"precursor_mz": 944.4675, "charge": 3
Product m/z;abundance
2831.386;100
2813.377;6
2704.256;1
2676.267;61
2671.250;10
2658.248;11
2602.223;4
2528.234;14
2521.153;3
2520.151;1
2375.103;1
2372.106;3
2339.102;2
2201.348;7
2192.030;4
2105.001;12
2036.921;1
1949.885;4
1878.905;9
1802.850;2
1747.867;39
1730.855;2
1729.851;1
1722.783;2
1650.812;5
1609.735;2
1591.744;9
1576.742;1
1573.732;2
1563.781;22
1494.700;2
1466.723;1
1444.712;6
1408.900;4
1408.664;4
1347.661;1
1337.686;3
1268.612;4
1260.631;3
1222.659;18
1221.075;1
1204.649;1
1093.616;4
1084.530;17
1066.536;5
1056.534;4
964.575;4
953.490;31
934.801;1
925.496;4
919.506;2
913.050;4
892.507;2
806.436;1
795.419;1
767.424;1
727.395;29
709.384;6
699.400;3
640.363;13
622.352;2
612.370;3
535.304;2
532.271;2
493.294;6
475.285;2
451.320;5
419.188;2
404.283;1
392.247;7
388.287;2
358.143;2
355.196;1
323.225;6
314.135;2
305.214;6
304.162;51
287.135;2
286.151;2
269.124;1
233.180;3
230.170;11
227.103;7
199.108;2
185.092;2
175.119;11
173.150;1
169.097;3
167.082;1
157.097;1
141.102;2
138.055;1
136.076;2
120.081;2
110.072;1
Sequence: [+304.2071]-STFSPEMPSPEDEEK[+304.2071]LDER
Certainty: 99%
Intensity explained: 70% | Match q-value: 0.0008 | Protein: Supervillin isoform X1 (SVIL, A0A9F5IXR4) | Position in protein: 735-753 | Species: Python bivittatus | Neutral mass: 2830.381 Da
Fragment ions: 120.081 [Imm-F] | 157.097 [int. SP-CO] | 167.082 [int. SP-H2O] | 175.119 [y1] | 185.092 [int. SP] | 199.108 [int. PE-CO] | 227.103 [int. PE] | 286.151 [y2-H2O] | 287.135 [y2-NH3] | 304.162 [y2] | 305.214 [tag ion] | 314.135 [int. SPE] | 358.143 [int. PEM] | 392.247 [b1] | 419.188 [y3] | 475.285 [b2-H2O] | 493.294 [b2] | 532.271 [y4] | 612.370 [a3] | 622.352 [b3-H2O] | 640.363 [b3] | 699.400 [a4] | 709.384 [b4-H2O] | 727.395 [b4] | 806.436 [b5-H2O] | 925.496 [a6] | 953.490 [b6] | 964.575 [y5] | 1056.534 [a7] | 1084.530 [b7] | 1093.616 [y6] | 1204.649 [y7-H2O] | 1222.659 [y7] | 1268.612 [b9] | 1337.686 [y8] | 1347.661 [b10-H2O] | 1466.723 [y9] | 1494.700 [b11] | 1563.781 [y10] | 1609.735 [b12] | 1650.812 [y11] | 1729.851 [y12-H2O] | 1730.855 [y12-H2O isotope] | 1747.867 [y12] | 1878.905 [y13] | 2105.001 [y15] | 2192.030 [y16] | 2339.102 [y17] | 2528.234 [b17] | 2831.386 [prec]

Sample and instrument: The sample material stems from Python bivittatus. Recorded for this sample: material: heart ventricle tissue; mixed: pooled feeding timepoints (TMT multiplex). Proteolytic enzyme: trypsin. The spectra were recorded on Q Exactive HF-X. The peak lists were processed by MaxQuant, which moves fragments of known charge to their 1+ m/z.